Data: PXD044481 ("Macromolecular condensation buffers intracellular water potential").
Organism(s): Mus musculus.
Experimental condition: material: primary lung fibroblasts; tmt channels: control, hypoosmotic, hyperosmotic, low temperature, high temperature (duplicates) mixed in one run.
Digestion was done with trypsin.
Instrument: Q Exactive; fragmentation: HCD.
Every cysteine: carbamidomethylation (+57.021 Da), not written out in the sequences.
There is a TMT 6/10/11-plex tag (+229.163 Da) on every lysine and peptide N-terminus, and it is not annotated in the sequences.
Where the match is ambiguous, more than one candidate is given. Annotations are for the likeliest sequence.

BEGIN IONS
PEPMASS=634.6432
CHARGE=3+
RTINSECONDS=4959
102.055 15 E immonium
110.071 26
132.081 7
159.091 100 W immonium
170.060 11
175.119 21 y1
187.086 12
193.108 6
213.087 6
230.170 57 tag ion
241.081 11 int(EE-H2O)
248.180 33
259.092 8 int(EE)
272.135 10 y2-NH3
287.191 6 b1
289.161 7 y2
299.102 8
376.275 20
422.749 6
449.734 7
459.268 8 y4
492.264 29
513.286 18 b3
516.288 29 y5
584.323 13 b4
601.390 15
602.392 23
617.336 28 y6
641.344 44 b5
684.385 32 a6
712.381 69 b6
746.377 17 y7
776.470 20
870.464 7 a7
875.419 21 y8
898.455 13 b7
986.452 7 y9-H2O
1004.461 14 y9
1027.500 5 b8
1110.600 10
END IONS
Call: GPEAGAWEEETGGLNR
Match probability: 99%
Formula: C78[13C]4H125N22[15N]O29 | Calculated mass: 1900.9118 Da | Explained intensity: 70% | Bonds covered: 13 of 15 | Species: Mus musculus | Precursor neutral mass: 1900.908 Da | Order not shown by the fragments: P2-E3, G13-L14